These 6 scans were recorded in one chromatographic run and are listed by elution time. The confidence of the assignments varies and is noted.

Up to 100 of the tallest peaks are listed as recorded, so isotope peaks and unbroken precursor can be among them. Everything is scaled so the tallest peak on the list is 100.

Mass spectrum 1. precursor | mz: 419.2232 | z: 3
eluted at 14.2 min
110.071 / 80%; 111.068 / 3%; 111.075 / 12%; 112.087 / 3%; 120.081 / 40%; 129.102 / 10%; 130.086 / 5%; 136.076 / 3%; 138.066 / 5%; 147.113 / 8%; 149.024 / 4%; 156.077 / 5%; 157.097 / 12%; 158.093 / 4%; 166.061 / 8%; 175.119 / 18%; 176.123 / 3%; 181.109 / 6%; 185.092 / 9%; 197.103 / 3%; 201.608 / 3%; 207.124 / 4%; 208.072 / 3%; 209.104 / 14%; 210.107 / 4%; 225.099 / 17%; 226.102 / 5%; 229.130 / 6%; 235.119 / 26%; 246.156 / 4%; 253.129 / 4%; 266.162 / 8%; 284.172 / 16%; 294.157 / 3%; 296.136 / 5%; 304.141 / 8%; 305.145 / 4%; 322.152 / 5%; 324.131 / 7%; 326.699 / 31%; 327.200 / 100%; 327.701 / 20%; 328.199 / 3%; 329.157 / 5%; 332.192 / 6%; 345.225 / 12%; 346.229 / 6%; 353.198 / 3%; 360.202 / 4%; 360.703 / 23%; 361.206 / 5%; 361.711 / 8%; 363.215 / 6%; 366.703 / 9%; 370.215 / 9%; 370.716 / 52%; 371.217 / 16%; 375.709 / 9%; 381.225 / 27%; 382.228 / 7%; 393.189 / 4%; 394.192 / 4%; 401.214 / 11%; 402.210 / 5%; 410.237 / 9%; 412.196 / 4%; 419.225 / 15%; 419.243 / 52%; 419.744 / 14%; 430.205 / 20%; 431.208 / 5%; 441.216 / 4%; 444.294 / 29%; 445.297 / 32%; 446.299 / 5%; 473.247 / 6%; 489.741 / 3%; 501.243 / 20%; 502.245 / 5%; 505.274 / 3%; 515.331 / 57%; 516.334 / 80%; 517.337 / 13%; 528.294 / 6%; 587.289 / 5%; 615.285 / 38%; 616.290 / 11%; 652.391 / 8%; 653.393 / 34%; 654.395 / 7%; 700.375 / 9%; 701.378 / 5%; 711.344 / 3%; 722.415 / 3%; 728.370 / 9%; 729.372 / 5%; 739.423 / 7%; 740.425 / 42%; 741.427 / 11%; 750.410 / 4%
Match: (+57.02)-RDTANLFPHK
Estimated probability: 60%
Not ruled out: RD(+57.02)TANLFPHK, 10%
Ions assigned under the best match:
| m/z | ion |
|---|---|
| 110.071 | imm(H) |
| 111.075 | imm(H) iso1 |
| 112.087 | imm(R-NH3) |
| 120.081 | imm(F) |
| 129.102 | y1-H2O |
| 130.086 | y1-NH3 |
| 147.113 | y1 |
| 156.077 | b2-H2O(2+) |
| 266.162 | y2-H2O |
| 284.172 | y2 |
| 329.157 | b2 |
| 363.215 | y3-H2O |
| 381.225 | y3 |
| 382.228 | y3 iso1 |
| 402.210 | a3 |
| 412.196 | b3-H2O |
| 419.225 | precursor(3+) |
| 430.205 | b3 |
| 431.208 | b3 iso1 |
| 473.247 | a4 |
| 501.243 | b4 |
| 502.245 | b4 iso1 |
| 528.294 | y4 |
| 587.289 | a5 |
| 615.285 | b5 |
| 616.290 | b5 iso1 |
| 700.375 | a6 |
| 701.378 | a6 iso1 |
| 711.344 | b6-NH3 |
| 728.370 | b6 |
| 729.372 | b6 iso1 |

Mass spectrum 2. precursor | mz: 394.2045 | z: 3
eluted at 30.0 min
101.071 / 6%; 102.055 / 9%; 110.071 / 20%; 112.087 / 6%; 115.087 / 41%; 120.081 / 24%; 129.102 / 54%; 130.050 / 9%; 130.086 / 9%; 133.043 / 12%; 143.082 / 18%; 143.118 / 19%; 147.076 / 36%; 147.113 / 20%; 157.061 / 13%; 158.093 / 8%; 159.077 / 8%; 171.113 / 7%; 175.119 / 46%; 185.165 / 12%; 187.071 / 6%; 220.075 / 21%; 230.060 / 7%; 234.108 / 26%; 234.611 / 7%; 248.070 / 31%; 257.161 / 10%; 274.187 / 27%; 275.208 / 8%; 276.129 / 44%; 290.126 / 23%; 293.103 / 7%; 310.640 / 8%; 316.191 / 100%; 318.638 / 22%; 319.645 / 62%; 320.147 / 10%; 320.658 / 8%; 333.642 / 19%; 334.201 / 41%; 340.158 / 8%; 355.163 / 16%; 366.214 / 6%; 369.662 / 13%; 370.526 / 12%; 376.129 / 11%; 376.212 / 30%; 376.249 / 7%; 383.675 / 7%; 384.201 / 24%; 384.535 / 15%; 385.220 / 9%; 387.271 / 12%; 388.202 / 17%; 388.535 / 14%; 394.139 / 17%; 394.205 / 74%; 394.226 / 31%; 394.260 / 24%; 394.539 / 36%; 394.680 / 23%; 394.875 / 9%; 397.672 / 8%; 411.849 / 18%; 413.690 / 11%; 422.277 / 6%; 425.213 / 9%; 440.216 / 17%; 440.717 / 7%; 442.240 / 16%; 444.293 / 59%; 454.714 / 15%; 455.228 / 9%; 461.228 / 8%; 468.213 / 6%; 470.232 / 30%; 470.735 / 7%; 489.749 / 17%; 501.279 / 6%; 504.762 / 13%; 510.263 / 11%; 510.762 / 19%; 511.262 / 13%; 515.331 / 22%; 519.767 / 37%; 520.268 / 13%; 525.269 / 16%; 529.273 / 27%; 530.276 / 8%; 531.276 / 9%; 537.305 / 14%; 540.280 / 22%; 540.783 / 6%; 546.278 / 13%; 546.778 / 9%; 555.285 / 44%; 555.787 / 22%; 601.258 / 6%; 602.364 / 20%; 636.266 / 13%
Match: AAVLGESAGLVR plus a calcium ion in place of two protons (+37.947 Da), site not determined
Estimated probability: 90%
Not ruled out: -
Source protein: Inter-alpha-trypsin inhibitor heavy chain H1 (Itih1, Q61702)
Protein positions: 123-134
Taxon: Mus musculus
Ions assigned:
| m/z | ion |
|---|---|
| 112.087 | imm(R-NH3) |
| 115.087 | a2 |
| 143.082 | b2 |
| 158.093 | y1-NH3 |
| 175.119 | y1 |
| 257.161 | y2-NH3 |
| 274.187 | y2 |
| 370.526 | y11(3+) |
| 387.271 | y3 |
| 388.202 | precursor-H2O(3+) |
| 388.535 | precursor-H2O(3+) iso1 |
| 394.205 | precursor(3+) |
| 394.539 | precursor(3+) iso1 |
| 394.875 | precursor(3+) iso2 |
| 413.690 | y8(2+) |
| 444.293 | y4 |
| 461.228 | y9-H2O(2+) |
| 470.232 | y9(2+) |
| 470.735 | y9(2+) iso1 |
| 510.762 | y10-H2O(2+) |
| 511.262 | y10-H2O(2+) iso1 |
| 515.331 | y5 |
| 519.767 | y10(2+) |
| 520.268 | y10(2+) iso1 |
| 546.278 | y11-H2O(2+) |
| 546.778 | y11-H2O(2+) iso1 |
| 555.285 | y11(2+) |
| 555.787 | y11(2+) iso1 |
| 602.364 | y6 |

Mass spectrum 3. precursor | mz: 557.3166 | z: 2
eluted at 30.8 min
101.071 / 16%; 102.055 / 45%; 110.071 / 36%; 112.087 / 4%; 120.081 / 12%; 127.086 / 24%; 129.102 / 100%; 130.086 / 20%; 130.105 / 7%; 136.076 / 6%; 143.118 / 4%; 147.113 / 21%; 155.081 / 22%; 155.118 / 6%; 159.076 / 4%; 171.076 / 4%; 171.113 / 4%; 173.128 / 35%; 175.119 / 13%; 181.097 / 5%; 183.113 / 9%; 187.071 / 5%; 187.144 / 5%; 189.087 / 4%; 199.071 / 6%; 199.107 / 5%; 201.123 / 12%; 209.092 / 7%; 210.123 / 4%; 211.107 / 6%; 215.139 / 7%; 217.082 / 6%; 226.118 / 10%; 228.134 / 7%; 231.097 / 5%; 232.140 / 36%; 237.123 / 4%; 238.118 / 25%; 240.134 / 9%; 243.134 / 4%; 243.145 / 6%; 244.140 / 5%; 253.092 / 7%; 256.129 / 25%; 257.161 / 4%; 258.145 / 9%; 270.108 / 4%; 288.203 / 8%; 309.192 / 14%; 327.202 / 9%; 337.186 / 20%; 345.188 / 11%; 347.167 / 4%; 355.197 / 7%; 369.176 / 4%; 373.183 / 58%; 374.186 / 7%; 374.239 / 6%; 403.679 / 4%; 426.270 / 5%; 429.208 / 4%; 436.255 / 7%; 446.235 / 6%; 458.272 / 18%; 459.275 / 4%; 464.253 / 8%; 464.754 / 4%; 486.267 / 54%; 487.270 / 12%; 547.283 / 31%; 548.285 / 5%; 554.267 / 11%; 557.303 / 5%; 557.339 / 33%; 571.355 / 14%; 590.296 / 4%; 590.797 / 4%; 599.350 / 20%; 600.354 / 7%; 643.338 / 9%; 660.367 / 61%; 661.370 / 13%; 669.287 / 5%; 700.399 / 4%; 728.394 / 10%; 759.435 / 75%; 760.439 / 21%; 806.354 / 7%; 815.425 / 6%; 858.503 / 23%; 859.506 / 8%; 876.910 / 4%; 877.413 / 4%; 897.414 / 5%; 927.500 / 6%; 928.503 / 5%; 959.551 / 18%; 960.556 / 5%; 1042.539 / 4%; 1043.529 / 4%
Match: GPTVVLTVDGR
Estimated probability: 99%
Not ruled out: -
PTMs: none
Theoretical neutral mass: 1112.6190 Da
Source protein: Coagulation factor XII (F12, Q80YC5)
Protein positions: 35-45
Taxon: Mus musculus
Ions assigned:
| m/z | ion |
|---|---|
| 112.087 | imm(R-NH3) |
| 127.086 | a2 |
| 155.081 | b2 |
| 175.119 | y1 |
| 228.134 | a3 |
| 232.140 | y2 |
| 238.118 | b3-H2O |
| 256.129 | b3 |
| 327.202 | a4 |
| 337.186 | b4-H2O |
| 347.167 | y3 |
| 355.197 | b4 |
| 429.208 | y4-NH3 |
| 436.255 | b5-H2O |
| 446.235 | y4 |
| 547.283 | y5 |
| 548.285 | y5 iso1 |
| 643.338 | y6-NH3 |
| 660.367 | y6 |
| 661.370 | y6 iso1 |
| 759.435 | y7 |
| 760.439 | y7 iso1 |
| 858.503 | y8 |
| 859.506 | y8 iso1 |
| 959.551 | y9 |
| 960.556 | y9 iso1 |

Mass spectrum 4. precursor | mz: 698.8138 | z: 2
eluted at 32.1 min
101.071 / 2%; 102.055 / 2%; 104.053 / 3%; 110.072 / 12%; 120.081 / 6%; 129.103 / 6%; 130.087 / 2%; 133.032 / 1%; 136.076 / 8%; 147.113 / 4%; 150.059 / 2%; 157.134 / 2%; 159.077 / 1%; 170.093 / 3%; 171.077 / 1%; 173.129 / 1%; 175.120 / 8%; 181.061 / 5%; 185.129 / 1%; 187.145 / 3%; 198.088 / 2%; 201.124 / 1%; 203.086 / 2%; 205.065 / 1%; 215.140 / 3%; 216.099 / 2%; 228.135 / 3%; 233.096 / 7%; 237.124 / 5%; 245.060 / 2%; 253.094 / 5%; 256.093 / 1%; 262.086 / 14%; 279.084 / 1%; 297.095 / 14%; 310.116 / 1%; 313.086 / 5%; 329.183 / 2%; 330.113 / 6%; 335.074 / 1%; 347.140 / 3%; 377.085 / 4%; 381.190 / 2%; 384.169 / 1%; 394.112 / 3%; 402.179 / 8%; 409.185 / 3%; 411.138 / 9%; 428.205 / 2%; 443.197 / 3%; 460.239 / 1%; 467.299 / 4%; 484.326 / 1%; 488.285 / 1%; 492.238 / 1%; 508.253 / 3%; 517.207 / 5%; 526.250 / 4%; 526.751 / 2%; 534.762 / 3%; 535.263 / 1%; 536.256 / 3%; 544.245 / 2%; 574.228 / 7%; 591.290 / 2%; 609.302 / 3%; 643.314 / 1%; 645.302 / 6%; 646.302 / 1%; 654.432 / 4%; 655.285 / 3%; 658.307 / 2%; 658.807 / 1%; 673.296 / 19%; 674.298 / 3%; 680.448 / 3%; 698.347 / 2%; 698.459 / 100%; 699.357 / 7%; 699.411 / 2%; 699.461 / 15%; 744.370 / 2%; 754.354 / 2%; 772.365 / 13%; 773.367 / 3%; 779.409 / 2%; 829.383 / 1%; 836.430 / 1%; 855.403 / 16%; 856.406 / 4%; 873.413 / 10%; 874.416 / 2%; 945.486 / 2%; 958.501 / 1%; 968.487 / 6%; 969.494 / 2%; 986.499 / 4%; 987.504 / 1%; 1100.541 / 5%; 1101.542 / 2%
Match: TYHDGVVTINM(+15.99)M
Estimated probability: 99%
Not ruled out: -
PTMs: oxidation on M11
Theoretical neutral mass: 1395.6163 Da
Source protein: Complement factor D (Cfd, P03953)
Protein positions: 184-195
Taxon: Mus musculus
Ions assigned:
| m/z | ion |
|---|---|
| 104.053 | imm(M) |
| 110.072 | imm(H) |
| 136.076 | imm(Y) |
| 150.059 | y1 |
| 173.129 | int. VT-CO |
| 187.145 | int. TI-CO |
| 201.124 | int. VT |
| 215.140 | int. TI |
| 228.135 | int. IN |
| 233.096 | y2-CH4SO |
| 237.124 | a2 |
| 253.094 | int. HD |
| 262.086 | int. NM(+15.99) |
| 279.084 | y2-H2O |
| 297.095 | y2 |
| 310.116 | int. HDG |
| 329.183 | int. TIN |
| 347.140 | y3-CH4SO |
| 384.169 | b3-H2O |
| 394.112 | y3-NH3 |
| 402.179 | b3 |
| 409.185 | int. HDGV |
| 411.138 | y3 |
| 428.205 | b8-H2O(2+) |
| 517.207 | b4 |
| 574.228 | b5 |
| 645.302 | a6 |
| 646.302 | a6 iso1 |
| 655.285 | b6-H2O |
| 673.296 | b6 |
| 674.298 | b6 iso1 |
| 744.370 | a7 |
| 754.354 | b7-H2O |
| 772.365 | b7 |
| 773.367 | b7 iso1 |
| 855.403 | b8-H2O |
| 856.406 | b8-H2O iso1 |
| 873.413 | b8 |
| 874.416 | b8 iso1 |
| 958.501 | a9 |
| 968.487 | b9-H2O |
| 969.494 | b9-H2O iso1 |
| 986.499 | b9 |
| 987.504 | b9 iso1 |
| 1100.541 | b10 |
| 1101.542 | b10 iso1 |

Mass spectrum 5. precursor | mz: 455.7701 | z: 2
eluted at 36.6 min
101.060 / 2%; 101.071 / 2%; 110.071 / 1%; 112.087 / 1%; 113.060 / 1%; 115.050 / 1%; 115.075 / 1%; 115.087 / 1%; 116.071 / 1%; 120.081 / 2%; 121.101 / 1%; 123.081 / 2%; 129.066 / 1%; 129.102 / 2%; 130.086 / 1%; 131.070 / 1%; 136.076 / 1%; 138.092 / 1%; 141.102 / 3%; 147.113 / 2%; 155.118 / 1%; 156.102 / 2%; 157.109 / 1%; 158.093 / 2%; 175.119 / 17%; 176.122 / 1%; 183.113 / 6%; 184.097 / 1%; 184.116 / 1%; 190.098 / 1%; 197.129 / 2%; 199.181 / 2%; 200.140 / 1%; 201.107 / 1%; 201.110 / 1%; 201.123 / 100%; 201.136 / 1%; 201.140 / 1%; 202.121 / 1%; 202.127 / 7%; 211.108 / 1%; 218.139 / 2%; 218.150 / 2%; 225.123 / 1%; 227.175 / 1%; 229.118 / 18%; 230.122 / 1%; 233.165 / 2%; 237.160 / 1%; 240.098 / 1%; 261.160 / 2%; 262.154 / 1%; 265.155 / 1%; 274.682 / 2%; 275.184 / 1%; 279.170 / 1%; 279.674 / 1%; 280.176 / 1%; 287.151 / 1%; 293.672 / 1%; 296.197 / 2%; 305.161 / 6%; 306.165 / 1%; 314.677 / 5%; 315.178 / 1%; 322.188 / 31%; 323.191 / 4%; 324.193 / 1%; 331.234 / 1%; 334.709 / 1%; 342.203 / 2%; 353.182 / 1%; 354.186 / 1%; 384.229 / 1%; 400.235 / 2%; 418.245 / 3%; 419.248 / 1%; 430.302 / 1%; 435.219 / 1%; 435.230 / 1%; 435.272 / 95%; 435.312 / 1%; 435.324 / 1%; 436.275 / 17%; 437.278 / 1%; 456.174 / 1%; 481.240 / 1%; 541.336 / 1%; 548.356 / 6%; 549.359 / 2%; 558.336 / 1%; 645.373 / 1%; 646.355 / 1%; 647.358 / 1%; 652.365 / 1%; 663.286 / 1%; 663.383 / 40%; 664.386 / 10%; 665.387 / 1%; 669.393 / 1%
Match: unidentified

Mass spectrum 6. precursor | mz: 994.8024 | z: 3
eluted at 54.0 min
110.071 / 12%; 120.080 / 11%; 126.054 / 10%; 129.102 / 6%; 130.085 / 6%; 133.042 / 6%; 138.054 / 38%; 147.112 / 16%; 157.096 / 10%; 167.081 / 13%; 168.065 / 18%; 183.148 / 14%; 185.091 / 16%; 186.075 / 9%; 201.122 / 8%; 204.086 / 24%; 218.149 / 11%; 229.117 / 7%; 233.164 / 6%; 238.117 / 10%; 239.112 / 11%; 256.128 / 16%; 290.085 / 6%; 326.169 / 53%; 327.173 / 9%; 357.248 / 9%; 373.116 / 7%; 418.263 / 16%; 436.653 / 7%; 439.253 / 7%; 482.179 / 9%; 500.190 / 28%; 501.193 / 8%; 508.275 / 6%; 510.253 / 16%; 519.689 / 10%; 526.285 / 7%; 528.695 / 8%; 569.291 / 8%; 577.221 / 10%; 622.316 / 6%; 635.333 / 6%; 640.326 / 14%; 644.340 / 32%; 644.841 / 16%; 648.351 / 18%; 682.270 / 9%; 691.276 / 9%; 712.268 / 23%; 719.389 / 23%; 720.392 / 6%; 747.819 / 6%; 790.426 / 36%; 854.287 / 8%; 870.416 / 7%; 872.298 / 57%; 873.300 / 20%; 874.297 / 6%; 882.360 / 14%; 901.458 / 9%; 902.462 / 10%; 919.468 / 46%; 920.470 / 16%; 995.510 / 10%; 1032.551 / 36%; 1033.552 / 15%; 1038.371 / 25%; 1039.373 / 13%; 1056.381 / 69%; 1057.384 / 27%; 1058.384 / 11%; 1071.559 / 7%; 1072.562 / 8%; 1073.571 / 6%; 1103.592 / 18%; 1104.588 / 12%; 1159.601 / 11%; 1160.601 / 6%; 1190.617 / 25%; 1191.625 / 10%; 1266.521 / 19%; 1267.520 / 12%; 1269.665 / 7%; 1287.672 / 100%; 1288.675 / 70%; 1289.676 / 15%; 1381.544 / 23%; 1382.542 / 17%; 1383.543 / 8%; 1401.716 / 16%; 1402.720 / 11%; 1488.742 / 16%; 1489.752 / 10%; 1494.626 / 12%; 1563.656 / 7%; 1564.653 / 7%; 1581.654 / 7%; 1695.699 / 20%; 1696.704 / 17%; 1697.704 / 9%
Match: HTTC(+57.02)PDC(+57.02)PSPIDLSNPSALEAATESLAK
Estimated probability: 99%
Not ruled out: -
PTMs: carbamidomethylation on C4 and carbamidomethylation on C7
Theoretical neutral mass: 2981.3747 Da
Source protein: Fetuin-B (Fetub, Q9QXC1)
Protein positions: 151-178
Taxon: Mus musculus
Ions assigned:
| m/z | ion |
|---|---|
| 110.071 | imm(H) |
| 129.102 | y1-H2O |
| 130.085 | y1-NH3 |
| 133.042 | imm(C(cam)) |
| 147.112 | y1 |
| 157.096 | int. PS-CO |
| 167.081 | int. PS-H2O |
| 185.091 | int. PS |
| 201.122 | y2-NH3 |
| 218.149 | y2 |
| 229.117 | int. ID |
| 238.117 | int. PSA-H2O |
| 239.112 | b2 |
| 256.128 | int. PSA |
| 326.169 | int. PID |
| 327.173 | int. PID iso1 |
| 373.116 | int. C(+57.02)PD |
| 418.263 | y4 |
| 436.653 | b7(2+) |
| 439.253 | int. PIDL |
| 482.179 | b4-H2O |
| 500.190 | b4 |
| 501.193 | b4 iso1 |
| 510.253 | int. PSPID |
| 519.689 | b9-H2O(2+) |
| 526.285 | int. PIDLS |
| 528.695 | b9(2+) |
| 569.291 | int. PSALEA |
| 577.221 | b10(2+) |
| 635.333 | y13-H2O(2+) |
| 640.326 | int. PIDLSN |
| 644.340 | y13(2+) |
| 644.841 | y13(2+) iso1 |
| 648.351 | y6 |
| 682.270 | b12-H2O(2+) |
| 691.276 | b12(2+) |
| 712.268 | b6 |
| 719.389 | y7 |
| 720.392 | y7 iso1 |
| 747.819 | b13(2+) |
| 790.426 | y8 |
| 854.287 | b7-H2O |
| 872.298 | b7 |
| 873.300 | b7 iso1 |
| 874.297 | b7 iso2 |
| 901.458 | y9-H2O |
| 902.462 | y9-H2O iso1 |
| 919.468 | y9 |
| 920.470 | y9 iso1 |
| 1032.551 | y10 |
| 1033.552 | y10 iso1 |
| 1038.371 | b9-H2O |
| 1039.373 | b9-H2O iso1 |
| 1056.381 | b9 |
| 1057.384 | b9 iso1 |
| 1058.384 | b9 iso2 |
| 1103.592 | y11 |
| 1104.588 | y11 iso1 |
| 1190.617 | y12 |
| 1191.625 | y12 iso1 |
| 1266.521 | b11 |
| 1267.520 | b11 iso1 |
| 1269.665 | y13-H2O |
| 1287.672 | y13 |
| 1288.675 | y13 iso1 |
| 1289.676 | y13 iso2 |
| 1381.544 | b12 |
| 1382.542 | b12 iso1 |
| 1383.543 | b12 iso2 |
| 1401.716 | y14 |
| 1402.720 | y14 iso1 |
| 1488.742 | y15 |
| 1489.752 | y15 iso1 |
| 1494.626 | b13 |
| 1563.656 | b14-H2O |
| 1564.653 | b14-H2O iso1 |
| 1581.654 | b14 |
| 1695.699 | b15 |
| 1696.704 | b15 iso1 |
| 1697.704 | b15 iso2 |

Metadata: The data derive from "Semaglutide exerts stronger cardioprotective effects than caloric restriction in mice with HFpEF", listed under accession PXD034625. Sample origin: Mus musculus. Sample details: material: blood plasma. The protein sample was treated with trypsin for digestion. Fragmentation was done with HCD.